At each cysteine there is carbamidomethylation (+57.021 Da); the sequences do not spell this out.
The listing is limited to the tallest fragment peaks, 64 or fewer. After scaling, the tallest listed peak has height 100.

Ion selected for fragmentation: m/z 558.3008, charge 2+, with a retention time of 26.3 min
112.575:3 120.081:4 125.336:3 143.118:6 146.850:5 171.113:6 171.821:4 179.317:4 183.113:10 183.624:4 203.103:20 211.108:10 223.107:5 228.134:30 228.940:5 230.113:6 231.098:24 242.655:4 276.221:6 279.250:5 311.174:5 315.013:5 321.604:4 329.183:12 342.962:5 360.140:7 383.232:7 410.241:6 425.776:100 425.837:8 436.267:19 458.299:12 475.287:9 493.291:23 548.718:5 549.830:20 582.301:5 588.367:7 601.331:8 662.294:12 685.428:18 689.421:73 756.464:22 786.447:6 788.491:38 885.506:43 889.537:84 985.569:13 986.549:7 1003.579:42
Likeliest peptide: TEEAGGLPTIK [80%]
Ions assigned:
  885.506 y9
  231.098 b2
  756.464 y8
  203.103 a2
  685.428 y7
  458.299 y4
  360.140 b3

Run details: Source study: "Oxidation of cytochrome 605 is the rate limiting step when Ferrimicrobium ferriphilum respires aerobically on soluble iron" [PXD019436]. The sample originates from Ferrimicrobium acidiphilum DSM 19497. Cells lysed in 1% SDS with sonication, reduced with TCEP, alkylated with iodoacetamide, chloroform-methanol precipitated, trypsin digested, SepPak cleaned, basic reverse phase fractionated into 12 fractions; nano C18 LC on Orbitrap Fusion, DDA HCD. Conditions of this sample: strain: DSM 19497; material: cells. Proteins were digested with trypsin. The measurements used Orbitrap Fusion as the mass spectrometer and HCD for fragmentation.